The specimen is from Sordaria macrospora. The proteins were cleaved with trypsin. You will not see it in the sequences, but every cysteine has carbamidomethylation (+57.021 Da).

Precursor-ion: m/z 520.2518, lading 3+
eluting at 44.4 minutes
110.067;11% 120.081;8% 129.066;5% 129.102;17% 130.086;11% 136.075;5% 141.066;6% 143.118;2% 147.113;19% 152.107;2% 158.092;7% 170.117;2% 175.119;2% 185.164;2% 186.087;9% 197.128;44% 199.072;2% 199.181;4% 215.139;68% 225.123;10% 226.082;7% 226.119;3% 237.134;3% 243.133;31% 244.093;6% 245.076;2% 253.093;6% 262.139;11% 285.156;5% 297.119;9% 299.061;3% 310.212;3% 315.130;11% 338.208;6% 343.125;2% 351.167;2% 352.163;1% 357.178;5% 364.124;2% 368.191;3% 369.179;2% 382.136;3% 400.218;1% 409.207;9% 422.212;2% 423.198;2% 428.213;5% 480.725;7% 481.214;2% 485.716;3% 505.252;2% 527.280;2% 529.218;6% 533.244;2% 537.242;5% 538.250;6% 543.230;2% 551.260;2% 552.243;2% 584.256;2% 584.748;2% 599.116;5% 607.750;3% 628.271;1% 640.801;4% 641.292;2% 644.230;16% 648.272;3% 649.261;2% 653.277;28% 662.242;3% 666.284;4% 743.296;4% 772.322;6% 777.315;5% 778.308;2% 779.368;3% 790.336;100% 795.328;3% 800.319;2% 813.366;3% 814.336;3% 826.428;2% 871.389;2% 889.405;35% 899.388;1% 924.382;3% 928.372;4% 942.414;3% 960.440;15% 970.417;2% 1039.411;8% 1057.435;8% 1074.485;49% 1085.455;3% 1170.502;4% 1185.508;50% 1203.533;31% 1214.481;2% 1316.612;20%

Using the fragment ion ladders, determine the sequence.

Precursor m/z = 520.2518, charge = 3+, neutral mass = 1557.734 Da.

y ions: C-terminus first, starting mass water plus a proton (19.018):
y1 147.113: +128.095 = K
y2 262.139: +115.026 = D
y3 409.207: +147.068 = F
y4 538.250: +129.043 = E
y5 653.277: +115.027 = D
y6 790.336: +137.059 = H
y7 889.405: +99.069 = V
y8 960.440: +71.035 = A
y9 1074.485: +114.045 = N
y10 1203.533: +129.048 = E
y11 1316.612: +113.079 = L/I
Remainder from the last y ion to MH+: 242.13 = a gap consistent with E + L/I, or K + N

Partial sequence: {242.13}LENAVHDEFDK. L is written for L/I.

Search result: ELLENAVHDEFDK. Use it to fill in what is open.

242.13 = EL (calculated 242.127)
The whole peptide comes to 1557.731 Da, against 1557.734 measured.

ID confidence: 99%
Fragment matches: 790.336 [y6] | 215.139 [a2] | 1185.508 [y10-H2O] | 1074.485 [y9] | 889.405 [y7] | 1203.533 [y10] | 243.133 [b2] | 653.277 [y5] | 1316.612 [y11] | 147.113 [y1] | 129.102 [y1-H2O] | 960.440 [y8] | 130.086 [y1-NH3] | 315.130 [int(ENA)] | 262.139 [y2] | 225.123 [b2-H2O] | 186.087 [int(NA)] | 409.207 [y3] | 297.119 [int(ENA-H2O)] | 120.081 [imm F] | 480.725 [y8²⁺] | 226.082 [int(EN-H2O)] | 158.092 [int(NA-CO)] | 772.322 [y6-H2O] | 244.093 [int(EN)] | 538.250 [y4] | 253.093 [int(HD)] | 338.208 [b3-H2O] | 357.178 [int(LEN)] | 428.213 [int(LENA)] | 285.156 [int(NAV)] | 382.136 [int(HDE)] | 237.134 [int(VH)] | 364.124 [int(HDE-H2O)] | 871.389 [y7-H2O] | 423.198 [int(AVHD)] | 422.212 [int(NAVH)] | 245.076 [int(DE)] | 352.163 [int(VHD)]